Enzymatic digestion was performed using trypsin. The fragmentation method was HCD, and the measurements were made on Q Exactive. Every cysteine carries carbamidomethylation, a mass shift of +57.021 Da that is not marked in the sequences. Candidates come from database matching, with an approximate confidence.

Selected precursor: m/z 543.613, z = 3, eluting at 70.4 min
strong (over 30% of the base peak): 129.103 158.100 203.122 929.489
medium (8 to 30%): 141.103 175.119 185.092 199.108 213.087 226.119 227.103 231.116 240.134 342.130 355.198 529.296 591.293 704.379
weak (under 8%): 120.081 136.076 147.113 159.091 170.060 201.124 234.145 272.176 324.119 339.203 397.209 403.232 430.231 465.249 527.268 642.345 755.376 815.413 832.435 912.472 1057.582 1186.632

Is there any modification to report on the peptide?
No modification to report.

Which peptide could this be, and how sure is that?
1. MVDPEKPQLGMIDR 0.99

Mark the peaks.
929.489 y8+ | 203.122 a2+ | 175.119 y1+ | 227.103 int PE | 591.293 y5+ | 199.108 int PE-CO | 704.379 y6+ | 213.087 int DP | 226.119 int PQ | 185.092 int DP-CO | 529.296 y9++ | 231.116 b2+ | 355.198 int PEK | 342.130 int DPE | 832.435 y7+ | 465.249 y8++ | 1057.582 y9+ | 642.345 y11++ | 339.203 int PQL | 324.119 int DPE-H2O | 1186.632 y10+ | 912.472 y8-NH3+ | 815.413 y7-NH3+ | 403.232 y3+ | 527.268 int PQLGM

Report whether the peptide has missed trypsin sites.
There are none.

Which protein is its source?
Poly [ADP-ribose] polymerase 1 (PARP1, P09874), residues 143 to 156.

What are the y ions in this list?
y1, y3, y5, y6, y7, y8, y9, y10 and y11.

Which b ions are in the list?
b2.